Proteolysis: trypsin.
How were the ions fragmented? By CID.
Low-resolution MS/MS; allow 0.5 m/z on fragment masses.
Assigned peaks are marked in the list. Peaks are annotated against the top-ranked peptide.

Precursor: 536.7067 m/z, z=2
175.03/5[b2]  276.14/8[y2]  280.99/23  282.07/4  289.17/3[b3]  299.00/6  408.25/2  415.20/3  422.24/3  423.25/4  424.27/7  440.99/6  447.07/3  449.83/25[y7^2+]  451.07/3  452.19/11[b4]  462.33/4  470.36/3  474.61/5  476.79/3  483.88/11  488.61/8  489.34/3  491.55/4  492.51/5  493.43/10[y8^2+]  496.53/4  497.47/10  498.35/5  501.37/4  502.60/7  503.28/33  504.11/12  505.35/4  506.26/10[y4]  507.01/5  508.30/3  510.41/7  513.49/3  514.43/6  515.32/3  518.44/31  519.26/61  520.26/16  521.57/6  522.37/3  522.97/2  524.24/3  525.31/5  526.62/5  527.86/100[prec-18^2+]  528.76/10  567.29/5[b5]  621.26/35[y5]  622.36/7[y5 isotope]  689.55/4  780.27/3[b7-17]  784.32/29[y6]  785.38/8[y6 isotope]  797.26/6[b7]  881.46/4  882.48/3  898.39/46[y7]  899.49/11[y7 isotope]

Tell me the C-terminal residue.
K (lysine).

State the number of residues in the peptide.
It has 9 residues.

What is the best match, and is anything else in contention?
1) SSNYDDDEK (99%)

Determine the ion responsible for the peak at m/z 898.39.
The signal at m/z 898.39 corresponds to y7, namely the last 7 residues (NYDDDEK), charge 1+.

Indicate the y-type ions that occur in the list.
y2, y4, y5, y6, y7 and y8.

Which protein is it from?
DNA topoisomerase 2-alpha (TOP2A, P11388), residues 148 to 156 (shared; other genes: 1).